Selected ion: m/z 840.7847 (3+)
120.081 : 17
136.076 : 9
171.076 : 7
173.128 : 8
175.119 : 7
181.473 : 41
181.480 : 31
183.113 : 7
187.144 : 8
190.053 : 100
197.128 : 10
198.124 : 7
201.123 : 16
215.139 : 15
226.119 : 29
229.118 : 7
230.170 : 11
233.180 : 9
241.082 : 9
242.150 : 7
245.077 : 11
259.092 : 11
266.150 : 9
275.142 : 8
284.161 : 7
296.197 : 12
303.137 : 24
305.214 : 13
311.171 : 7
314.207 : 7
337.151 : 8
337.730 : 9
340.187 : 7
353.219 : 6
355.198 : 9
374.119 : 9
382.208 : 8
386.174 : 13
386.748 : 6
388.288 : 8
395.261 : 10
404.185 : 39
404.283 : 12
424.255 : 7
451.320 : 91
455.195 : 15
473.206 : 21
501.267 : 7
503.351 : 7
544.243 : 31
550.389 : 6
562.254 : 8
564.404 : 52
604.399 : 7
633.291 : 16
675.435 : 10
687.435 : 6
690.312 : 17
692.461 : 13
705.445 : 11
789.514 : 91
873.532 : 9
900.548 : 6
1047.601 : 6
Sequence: [+42.0106]-M[+15.9949]ITSAAGIISLLDEEEPQLK[+304.2071]
Conf.: 99%
Could also be: -
Chemical formula: C104[13C]7H187N23[15N]2O38S
Calculated monoisotopic mass: 2519.3365 Da
Precursor mass error: -1.7 ppm
Matched intensity: 72%
Cleavages seen: 11 of 19
Species: Mus musculus
Order not shown by the fragments: S4-A5, I8-E14
Marked peaks: 451.32 y1; 564.40 y2; 692.46 y3; 789.51 y4; 395.26 y4^2; 1047.60 y6; 190.05 b1; 303.14 b2; 404.19 b3; 562.25 b5; 633.29 b6; 690.31 b7; 675.44 y3-17; 386.75 y4-17^2; 900.55 y5-18; 340.19 b3-64; 386.17 b3-18; 473.21 b4-18; 544.24 b5-18; 275.14 a2; 173.13 int IS-28; 183.11 int IS-18; 187.14 int IT-28; 197.13 int IT-18; 198.12 int PQ-28; 201.12 int IS; 215.14 int IT; 226.12 int PQ; 229.12 int LD; 241.08 int EE-18; 242.15 int QL; 245.08 int DE; 259.09 int EE; 296.20 int IIS-18; 314.21 int IIS; 374.12 int DEE; 305.21 cleaved tag

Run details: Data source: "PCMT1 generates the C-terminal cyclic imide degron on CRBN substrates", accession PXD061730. Species in the dataset: Homo sapiens and Mus musculus. Recorded for this sample: run type: fraction series; material: hippocampus; tmt channels: wild type and Crbn knockout mice (4 each); fraction: 7. Proteolysis: trypsin. Fragmentation: HCD; instrument: Orbitrap Eclipse.